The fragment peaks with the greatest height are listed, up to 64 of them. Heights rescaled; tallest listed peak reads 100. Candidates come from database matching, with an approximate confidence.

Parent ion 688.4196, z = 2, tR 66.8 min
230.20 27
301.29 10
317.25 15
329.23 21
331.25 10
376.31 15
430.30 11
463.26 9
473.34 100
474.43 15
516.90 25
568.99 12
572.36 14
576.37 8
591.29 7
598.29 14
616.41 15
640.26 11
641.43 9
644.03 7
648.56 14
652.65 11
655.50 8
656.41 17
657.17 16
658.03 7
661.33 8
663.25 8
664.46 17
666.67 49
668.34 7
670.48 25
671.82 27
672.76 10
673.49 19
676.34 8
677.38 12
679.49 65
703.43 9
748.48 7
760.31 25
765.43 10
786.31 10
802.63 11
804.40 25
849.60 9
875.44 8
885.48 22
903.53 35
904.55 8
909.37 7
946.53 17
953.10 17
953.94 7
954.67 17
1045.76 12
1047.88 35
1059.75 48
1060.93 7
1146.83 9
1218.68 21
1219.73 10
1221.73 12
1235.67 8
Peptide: (tmt)-VTWSTVPK(tmt) - 0.99
PTMs: a TMT 6/10/11-plex tag on the N-terminus and a TMT 6/10/11-plex tag on K8
Precursor mass error: -2.2 ppm
Protein: Neural cell adhesion molecule L1-like protein (CHL1, O00533)
Taxon: Homo sapiens
Order not shown by the fragments: none
Fragment matches:
| m/z | ion |
|---|---|
| 473.34 | y2 |
| 679.49 | prec-H2O++ |
| 903.53 | b6 |
| 804.40 | b5 |
| 885.48 | b6-H2O |
| 329.23 | b1 |
| 673.49 | y4 |
| 656.41 | y4-NH3 |
| 946.53 | y6 |
| 376.31 | y1 |
| 474.43 | y2 iso1 |
| 616.41 | b3 |
| 572.36 | y3 |
| 598.29 | b3-H2O |
| 430.30 | b2 |
| 301.29 | a1 |
| 703.43 | b4 |
| 904.55 | b6 iso1 |
| 875.44 | a6 |

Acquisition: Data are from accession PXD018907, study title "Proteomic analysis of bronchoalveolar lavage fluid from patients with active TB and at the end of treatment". The material is from Homo sapiens. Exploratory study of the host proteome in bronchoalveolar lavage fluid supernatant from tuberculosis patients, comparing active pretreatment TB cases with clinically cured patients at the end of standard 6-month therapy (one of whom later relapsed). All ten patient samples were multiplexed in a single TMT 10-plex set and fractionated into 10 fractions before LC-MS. Sample details: material: bronchoalveolar lavage fluid supernatant; mixed groups: active TB pretreatment and end of treatment in one TMT set; extract: albumin and IgG depleted, C18 StageTip fractionated peptides; fraction: fraction 7. Peptides were produced with trypsin as the protease. For these measurements the instrument was Orbitrap Fusion Lumos and fragmentation was done by CID. Expect fragment mass errors of up to 0.5 m/z.